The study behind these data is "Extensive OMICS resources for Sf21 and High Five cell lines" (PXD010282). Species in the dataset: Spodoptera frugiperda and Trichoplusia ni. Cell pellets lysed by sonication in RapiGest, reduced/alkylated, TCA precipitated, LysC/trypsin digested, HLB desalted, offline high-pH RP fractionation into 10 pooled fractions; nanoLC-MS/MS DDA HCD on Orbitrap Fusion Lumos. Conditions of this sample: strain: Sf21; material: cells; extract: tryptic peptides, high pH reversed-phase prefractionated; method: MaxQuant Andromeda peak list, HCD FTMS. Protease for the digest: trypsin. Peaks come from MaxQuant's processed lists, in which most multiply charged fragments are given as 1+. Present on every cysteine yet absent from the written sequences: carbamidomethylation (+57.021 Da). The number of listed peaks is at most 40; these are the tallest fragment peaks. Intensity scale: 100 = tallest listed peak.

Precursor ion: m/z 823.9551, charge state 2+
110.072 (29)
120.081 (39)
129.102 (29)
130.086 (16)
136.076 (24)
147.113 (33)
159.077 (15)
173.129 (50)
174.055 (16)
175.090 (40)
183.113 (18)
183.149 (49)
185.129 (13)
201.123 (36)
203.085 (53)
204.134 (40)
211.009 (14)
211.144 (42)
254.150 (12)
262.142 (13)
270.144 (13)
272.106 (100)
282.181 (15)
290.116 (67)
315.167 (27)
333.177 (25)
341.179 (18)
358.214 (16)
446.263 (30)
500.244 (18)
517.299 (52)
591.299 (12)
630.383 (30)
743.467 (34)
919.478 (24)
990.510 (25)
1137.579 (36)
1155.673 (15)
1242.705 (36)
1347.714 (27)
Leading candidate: ISVPLFASLQSEIDK
Reliability: 0.99
Alternative assignments: nothing close
Formula: C75H123N17O24 | Precursor mass error: +1.8 ppm | Bonds covered: 8 of 14 | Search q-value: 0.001 | Protein: Protein BCCIP homolog (LOC118270656, A0A2H1X1Z7) | Position in protein: 181-195 | Neutral mass: 1645.896 Da | Peptide ends: one end was not made by the enzyme
Peak assignments: 120.081 Imm-F, 129.102 y1-H2O, 130.086 y1-NH3, 147.113 y1, 173.129 a2, 183.113 b2-H2O, 201.123 b2, 262.142 y2, 282.181 b3-H2O, 358.214 int. PLF, 591.299 y5, 919.478 y8, 990.510 y9, 1137.579 y10, 1347.714 y12